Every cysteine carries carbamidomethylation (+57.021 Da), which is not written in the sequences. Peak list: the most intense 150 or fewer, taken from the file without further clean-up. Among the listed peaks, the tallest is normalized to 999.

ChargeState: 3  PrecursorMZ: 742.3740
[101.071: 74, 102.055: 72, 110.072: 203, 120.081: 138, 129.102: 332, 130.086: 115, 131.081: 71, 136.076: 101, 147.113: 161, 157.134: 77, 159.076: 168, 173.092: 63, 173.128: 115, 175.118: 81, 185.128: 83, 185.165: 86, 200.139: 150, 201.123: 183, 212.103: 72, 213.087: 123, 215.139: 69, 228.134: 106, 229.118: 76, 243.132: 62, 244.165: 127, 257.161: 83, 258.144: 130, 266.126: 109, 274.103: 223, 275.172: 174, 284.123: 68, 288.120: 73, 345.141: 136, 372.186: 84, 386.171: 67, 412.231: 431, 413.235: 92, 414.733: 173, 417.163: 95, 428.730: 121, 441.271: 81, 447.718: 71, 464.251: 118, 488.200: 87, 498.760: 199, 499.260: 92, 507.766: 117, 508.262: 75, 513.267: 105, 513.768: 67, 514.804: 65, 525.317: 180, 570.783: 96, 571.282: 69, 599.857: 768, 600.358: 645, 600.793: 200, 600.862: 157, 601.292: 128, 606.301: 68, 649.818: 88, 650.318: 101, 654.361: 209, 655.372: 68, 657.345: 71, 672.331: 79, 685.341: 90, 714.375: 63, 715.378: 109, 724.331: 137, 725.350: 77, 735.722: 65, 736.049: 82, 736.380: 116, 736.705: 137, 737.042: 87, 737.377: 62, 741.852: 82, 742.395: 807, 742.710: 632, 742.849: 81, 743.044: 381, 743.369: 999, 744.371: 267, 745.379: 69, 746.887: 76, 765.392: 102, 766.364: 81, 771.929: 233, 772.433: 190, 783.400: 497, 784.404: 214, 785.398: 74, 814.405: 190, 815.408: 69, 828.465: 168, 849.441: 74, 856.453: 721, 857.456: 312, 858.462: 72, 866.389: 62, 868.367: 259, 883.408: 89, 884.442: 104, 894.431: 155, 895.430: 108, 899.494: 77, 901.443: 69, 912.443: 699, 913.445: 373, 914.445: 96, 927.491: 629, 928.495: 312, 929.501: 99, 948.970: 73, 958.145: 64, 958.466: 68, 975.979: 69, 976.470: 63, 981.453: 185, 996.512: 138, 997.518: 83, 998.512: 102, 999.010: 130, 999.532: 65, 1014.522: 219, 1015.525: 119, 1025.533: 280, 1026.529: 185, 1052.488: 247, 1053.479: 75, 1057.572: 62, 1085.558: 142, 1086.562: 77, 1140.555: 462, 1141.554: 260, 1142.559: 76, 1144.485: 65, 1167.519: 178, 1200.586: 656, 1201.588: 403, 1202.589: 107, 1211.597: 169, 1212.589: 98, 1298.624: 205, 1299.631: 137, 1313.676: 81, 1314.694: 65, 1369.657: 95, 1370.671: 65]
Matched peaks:
mz,ion
147.113,y1 +K
275.172,y2 +Q
412.231,y3 +H
525.317,y4 +I
654.361,y5 +E
783.400,y6 +E
912.443,y7 +E
1025.533,y8 +L
513.267,y8 2+
1140.555,y9 +D
570.783,y9 2+
1211.597,y10 +A
606.301,y10 2+
1298.624,y11 +S
649.818,y11 2+
1369.657,y12 +A
685.341,y12 2+
185.128,b2 +LA
672.331,b6
372.186,b7 2+ +A
856.453,b8 +L
428.730,b8 2+
927.491,b9 +A
464.251,b9 2+
1014.522,b10 +S
507.766,b10 2+
1085.558,b11 +A
1200.586,b12 +D
600.793,b12 2+
1313.676,b13 +L
657.345,b13 2+
975.979,b18 2+
129.102,y1-H2O
130.086,y1-NH3
257.161,y2-H2O
258.144,y2-NH3
765.392,y6-H2O
894.431,y7-H2O
447.718,y7-H2O 2+
725.350,b7-H2O
996.512,b10-H2O
498.760,b10-H2O 2+
157.134,a2
899.494,a9
1057.572,a11
131.081,internal-SA-CO
159.076,internal-SA
201.123,internal-DL-CO
215.139,internal-LE-CO
229.118,internal-DL
243.132,internal-LE
266.126,internal-HQ
274.103,internal-SAD
288.120,internal-ESA
345.141,internal-ASAD
101.071,imm Q
102.055,imm E
110.072,imm H
413.235,y3 isotope
499.260,b10-H2O 2+ isotope
513.768,y8 2+ isotope
571.282,y9 2+ isotope
601.292,b12 2+ isotope
650.318,y11 2+ isotope
784.404,y6 isotope
857.456,b8 isotope
858.462,b8 2nd isotope
895.430,y7-H2O isotope
913.445,y7 isotope
914.445,y7 2nd isotope
928.495,b9 isotope
929.501,b9 2nd isotope
997.518,b10-H2O isotope
998.512,b10-H2O 2nd isotope
1015.525,b10 isotope
1026.529,y8 isotope
1086.562,b11 isotope
1141.554,y9 isotope
1142.559,y9 2nd isotope
1201.588,b12 isotope
1202.589,b12 2nd isotope
1299.631,y11 isotope
1370.671,y12 isotope
Peptide call: LADRESALASADLEEEIHQK (prob. 0.99)
Modifications: none; Elemental formula: C93H153N27O36; Explained intensity: 57%; Bond coverage: 15 of 19; Taxon: Homo sapiens; Order taken from the database: L1-A2, D3-S6

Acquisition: Organism(s): Homo sapiens. The sample: strain: HCC1937; material: cells; extract: HLA class I bound peptides (immunoprecipitation); method: Q Exactive. MS/MS fragmentation: HCD.